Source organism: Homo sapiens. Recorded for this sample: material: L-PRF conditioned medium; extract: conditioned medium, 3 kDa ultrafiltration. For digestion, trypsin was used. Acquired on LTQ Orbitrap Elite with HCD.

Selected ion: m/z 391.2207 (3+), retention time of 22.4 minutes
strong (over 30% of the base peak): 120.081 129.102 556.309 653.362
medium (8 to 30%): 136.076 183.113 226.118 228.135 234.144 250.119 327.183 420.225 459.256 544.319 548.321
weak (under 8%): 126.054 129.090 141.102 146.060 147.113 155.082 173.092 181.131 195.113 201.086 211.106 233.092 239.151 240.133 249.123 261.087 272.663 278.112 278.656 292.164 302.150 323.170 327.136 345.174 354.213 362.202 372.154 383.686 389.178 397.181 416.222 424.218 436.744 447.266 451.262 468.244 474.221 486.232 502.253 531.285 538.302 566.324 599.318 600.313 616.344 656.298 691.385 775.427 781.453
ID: LNYKPPPQKS - 0.99
Monoisotopic mass: 1170.6397 Da | Explained intensity: 44% | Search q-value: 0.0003 | Protein match: Rho GDP-dissociation inhibitor 2 (ARHGDIB, P52566) | Order not fixed by the main ion series: L1-N2, K9-S10
Explained peaks: 136.076 [imm(Y)] | 173.092 [y3-NH3²⁺] | 211.106 [b2-NH3] | 228.135 [b2] | 234.144 [y2] | 278.656 [y5²⁺] | 292.164 [PPP internal] | 323.170 [PPQ internal] | 327.183 [y6²⁺] | 345.174 [y3-NH3] | 354.213 [PQK internal] | 362.202 [y3] | 420.225 [PPPQ internal] | 451.262 [PPQK internal] | 459.256 [y4] | 538.302 [y5-H2O] | 548.321 [PPPQK internal] | 556.309 [y5] | 599.318 [b5-NH3] | 616.344 [b5] | 653.362 [y6] | 781.453 [y7]